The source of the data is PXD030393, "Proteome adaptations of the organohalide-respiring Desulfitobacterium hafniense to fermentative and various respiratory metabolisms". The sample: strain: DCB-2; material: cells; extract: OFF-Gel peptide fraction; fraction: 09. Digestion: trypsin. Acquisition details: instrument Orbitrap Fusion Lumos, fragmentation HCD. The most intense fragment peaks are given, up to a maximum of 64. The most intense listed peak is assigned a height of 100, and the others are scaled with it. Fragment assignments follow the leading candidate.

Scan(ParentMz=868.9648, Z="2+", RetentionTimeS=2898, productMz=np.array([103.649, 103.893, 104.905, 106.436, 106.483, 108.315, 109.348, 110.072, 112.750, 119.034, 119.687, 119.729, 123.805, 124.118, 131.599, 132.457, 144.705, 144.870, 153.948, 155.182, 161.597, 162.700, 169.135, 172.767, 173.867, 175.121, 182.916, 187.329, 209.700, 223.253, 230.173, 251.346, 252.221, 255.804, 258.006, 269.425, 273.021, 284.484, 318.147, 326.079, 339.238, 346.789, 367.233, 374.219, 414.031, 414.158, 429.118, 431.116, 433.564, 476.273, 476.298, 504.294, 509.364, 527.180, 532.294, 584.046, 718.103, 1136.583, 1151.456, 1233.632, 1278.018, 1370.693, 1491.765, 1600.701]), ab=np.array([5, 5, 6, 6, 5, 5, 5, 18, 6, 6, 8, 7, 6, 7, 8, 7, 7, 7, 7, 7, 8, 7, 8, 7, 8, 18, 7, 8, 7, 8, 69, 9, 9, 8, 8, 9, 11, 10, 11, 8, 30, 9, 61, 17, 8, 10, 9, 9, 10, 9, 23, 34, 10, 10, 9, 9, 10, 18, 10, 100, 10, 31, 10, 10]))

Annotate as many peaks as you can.
110.072 is imm. H, 175.121 is y1, 230.173 is intact tag, 318.147 is internal PGY, 339.238 is a1, 367.233 is b1, 374.219 is y3, 476.298 is a2, 504.294 is b2, 1136.583 is y10, 1233.632 is y11, 1370.693 is y12, 1491.765 is b11

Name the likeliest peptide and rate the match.
[TMT6plex]-HHPGYATQLEQAR
Confidence: confident, 99%